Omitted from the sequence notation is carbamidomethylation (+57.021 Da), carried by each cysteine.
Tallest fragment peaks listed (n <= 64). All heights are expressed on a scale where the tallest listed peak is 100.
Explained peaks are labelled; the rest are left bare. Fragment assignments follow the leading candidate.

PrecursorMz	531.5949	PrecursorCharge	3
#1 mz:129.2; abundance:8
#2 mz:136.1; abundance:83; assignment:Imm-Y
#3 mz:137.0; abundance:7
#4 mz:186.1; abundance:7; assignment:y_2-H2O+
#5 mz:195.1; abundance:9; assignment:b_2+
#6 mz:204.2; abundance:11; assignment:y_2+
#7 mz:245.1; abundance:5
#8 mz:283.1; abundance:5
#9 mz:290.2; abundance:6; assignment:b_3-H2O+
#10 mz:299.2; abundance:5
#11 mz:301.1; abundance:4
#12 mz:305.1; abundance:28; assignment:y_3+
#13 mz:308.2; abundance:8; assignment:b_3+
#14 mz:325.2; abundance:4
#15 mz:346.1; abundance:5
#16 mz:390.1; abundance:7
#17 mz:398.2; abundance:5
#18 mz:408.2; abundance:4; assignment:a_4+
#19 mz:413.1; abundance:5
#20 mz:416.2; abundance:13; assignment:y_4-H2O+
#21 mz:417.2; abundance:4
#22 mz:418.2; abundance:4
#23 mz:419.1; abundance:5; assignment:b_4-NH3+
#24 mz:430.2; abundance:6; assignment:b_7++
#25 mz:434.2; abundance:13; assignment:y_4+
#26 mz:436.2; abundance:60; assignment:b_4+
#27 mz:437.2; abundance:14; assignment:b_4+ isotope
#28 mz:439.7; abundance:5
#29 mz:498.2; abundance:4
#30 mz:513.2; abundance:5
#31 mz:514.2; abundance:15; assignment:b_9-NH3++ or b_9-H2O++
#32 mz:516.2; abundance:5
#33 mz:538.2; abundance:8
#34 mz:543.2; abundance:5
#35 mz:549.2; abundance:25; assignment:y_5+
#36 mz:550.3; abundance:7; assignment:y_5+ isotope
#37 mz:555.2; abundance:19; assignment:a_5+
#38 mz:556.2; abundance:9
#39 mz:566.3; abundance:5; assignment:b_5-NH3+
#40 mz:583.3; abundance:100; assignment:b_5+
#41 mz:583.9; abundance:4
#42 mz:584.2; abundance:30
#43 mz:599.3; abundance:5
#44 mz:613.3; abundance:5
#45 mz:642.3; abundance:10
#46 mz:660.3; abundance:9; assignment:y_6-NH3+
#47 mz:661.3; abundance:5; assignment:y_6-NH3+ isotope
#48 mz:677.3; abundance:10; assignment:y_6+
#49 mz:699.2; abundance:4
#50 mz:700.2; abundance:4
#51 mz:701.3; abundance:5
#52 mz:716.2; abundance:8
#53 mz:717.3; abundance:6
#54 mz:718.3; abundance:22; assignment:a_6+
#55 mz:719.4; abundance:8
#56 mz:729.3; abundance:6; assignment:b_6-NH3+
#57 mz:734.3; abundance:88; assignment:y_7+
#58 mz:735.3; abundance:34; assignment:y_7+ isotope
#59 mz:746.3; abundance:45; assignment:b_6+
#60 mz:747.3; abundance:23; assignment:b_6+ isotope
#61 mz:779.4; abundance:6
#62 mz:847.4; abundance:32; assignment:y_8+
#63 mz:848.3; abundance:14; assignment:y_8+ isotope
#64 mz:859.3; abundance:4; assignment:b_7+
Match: HGLQFYLGQDETGK
Match probability: 0.99
Modifications: none; Theoretical neutral mass: 1591.7631 Da; Error: -0.1 ppm; Matched intensity: 78%; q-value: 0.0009; From protein: Hemolysin-type calcium-binding region (Tery_0419, Q119E3); Residues: 183-196; Organism: Trichodesmium erythraeum; Observed mass: 1591.763 Da; Specificity: one end was not made by the enzyme

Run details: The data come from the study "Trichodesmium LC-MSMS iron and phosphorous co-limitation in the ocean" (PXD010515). The sample originates from Trichodesmium erythraeum IMS101. Sample conditions: strain: IMS101. The proteins were cleaved with trypsin. The mass spectrometer was Orbitrap Fusion. Low-resolution MS/MS; allow 0.5 m/z on fragment masses.